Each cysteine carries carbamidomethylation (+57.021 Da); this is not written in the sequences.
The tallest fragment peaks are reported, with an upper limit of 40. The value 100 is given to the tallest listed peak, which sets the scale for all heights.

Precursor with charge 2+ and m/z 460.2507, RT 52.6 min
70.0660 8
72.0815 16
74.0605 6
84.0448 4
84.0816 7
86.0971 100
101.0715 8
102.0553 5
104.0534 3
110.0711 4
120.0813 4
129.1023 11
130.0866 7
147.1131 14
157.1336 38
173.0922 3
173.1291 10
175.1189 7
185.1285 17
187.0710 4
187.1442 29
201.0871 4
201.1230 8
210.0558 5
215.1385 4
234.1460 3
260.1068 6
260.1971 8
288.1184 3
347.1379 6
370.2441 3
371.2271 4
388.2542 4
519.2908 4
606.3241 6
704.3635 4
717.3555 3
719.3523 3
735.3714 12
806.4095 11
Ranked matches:
1. LAESMQLK (99%)
Molecular formula: C39H70N10O13S
Theoretical neutral mass: 918.4845 Da
Precursor error: +2.6 ppm
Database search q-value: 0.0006
Source protein: Proteasome subunit alpha type-1 (pas-6, O44156)
Position in protein: 108-115
Species: Caenorhabditis elegans
Neutral mass: 918.487 Da
Order not fixed by the main ion series: none
Fragment annotation:
- y1 +K, 147.1131
- y2 +L, 260.1971
- y3 +Q, 388.2542
- y4 +M, 519.2908
- y5 +S, 606.3241
- y6 +E, 735.3714
- y7 +A, 806.4095
- b2 +LA, 185.1285
- y1-H2O, 129.1023
- y1-NH3, 130.0866
- y3-H2O, 370.2441
- y3-NH3, 371.2271
- y6-H2O, 717.3555
- a2, 157.1336
- AE-CO internal, 173.0922
- AE internal, 201.0871
- MQ internal, 260.1068
- AES internal, 288.1184
- SMQ internal, 347.1379
- imm(E-H2O), 84.0448
- imm(K-NH3), 84.0816
- imm(L/I), 86.0971
- imm(Q), 101.0715
- imm(E), 102.0553
- imm(M), 104.0534

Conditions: The study covers Caenorhabditis elegans and Homo sapiens. Worm lysates were used for GFP-Trap or UV-crosslinked biotinylated-probe mRNA pull-down. Bound proteins were digested on-bead with the iST kit (trypsin) and measured label-free on a Q Exactive HF. Protein cleavage by trypsin. How were the spectra acquired? On Q Exactive HF, using HCD.